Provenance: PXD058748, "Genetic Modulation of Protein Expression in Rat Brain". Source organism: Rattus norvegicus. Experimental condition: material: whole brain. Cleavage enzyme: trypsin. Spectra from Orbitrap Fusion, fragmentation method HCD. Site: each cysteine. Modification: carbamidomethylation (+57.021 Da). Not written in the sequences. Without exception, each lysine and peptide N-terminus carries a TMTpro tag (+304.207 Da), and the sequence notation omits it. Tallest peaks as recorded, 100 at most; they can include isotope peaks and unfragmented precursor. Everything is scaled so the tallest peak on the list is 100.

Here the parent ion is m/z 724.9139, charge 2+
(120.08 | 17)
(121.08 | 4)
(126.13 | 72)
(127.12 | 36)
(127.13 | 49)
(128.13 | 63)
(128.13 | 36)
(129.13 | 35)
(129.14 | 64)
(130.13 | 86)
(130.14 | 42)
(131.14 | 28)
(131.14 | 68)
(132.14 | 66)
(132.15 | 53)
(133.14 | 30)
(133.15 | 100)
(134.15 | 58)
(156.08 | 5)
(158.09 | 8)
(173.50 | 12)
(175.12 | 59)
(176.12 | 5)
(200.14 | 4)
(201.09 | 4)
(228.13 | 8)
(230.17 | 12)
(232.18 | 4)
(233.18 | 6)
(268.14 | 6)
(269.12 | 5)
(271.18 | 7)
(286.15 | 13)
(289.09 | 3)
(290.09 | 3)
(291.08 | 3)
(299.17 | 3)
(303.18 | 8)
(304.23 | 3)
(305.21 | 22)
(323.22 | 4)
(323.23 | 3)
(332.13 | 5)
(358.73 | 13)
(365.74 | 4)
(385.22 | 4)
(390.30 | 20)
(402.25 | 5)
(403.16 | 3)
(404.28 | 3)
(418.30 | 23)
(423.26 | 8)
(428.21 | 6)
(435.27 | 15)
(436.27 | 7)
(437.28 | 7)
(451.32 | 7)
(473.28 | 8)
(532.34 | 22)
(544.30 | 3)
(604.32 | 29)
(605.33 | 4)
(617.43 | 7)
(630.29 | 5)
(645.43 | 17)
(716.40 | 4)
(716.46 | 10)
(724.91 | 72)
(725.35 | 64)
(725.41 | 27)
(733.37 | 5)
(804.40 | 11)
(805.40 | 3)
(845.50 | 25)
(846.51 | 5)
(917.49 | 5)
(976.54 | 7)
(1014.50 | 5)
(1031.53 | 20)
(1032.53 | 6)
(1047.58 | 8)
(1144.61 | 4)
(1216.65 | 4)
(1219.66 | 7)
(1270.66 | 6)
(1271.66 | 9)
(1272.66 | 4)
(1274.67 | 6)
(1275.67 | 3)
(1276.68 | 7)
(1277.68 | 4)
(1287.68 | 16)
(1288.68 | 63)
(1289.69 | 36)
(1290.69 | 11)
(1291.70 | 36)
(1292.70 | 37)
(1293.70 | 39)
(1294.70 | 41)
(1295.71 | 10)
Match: INIAEMAVQR - 99%
Modifications: only the fixed ones
Molecular formula: C56[13C]7H110N16[15N]2O18S
Theoretical neutral mass: 1447.8142 Da
Explained intensity: 70%
Bonds covered: 9 of 9
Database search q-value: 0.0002
Measured neutral mass: 1447.813 Da
Annotated peaks: 126.13 [tag reporter], 127.12 [tag reporter], 127.13 [tag reporter], 128.13 [tag reporter], 128.13 [tag reporter], 129.13 [tag reporter], 129.14 [tag reporter], 130.13 [tag reporter], 130.14 [tag reporter], 131.14 [tag reporter], 131.14 [tag reporter], 132.14 [tag reporter], 132.15 [tag reporter], 133.14 [tag reporter], 133.15 [tag reporter], 134.15 [tag reporter], 158.09 [y1-NH3], 175.12 [y1], 176.12 [y1 13C], 286.15 [y2-NH3], 299.17 [internal NIA], 303.18 [y2], 305.21 [cleaved tag], 332.13 [internal AEM], 385.22 [y3-NH3], 390.30 [a1], 402.25 [y3], 403.16 [internal AEMA], 418.30 [b1], 428.21 [internal NIAE], 473.28 [y4], 532.34 [b2], 604.32 [y5], 605.33 [y5 13C], 617.43 [a3], 645.43 [b3], 716.40 [prec-NH3^2], 716.46 [b4], 724.91 [prec^2], 725.41 [prec^2 13C], 733.37 [y6], 804.40 [y7], 805.40 [y7 13C], 845.50 [b5], 846.51 [b5 13C], 917.49 [y8], 976.54 [b6], 1014.50 [y9-NH3], 1031.53 [y9], 1032.53 [y9 13C], 1047.58 [b7]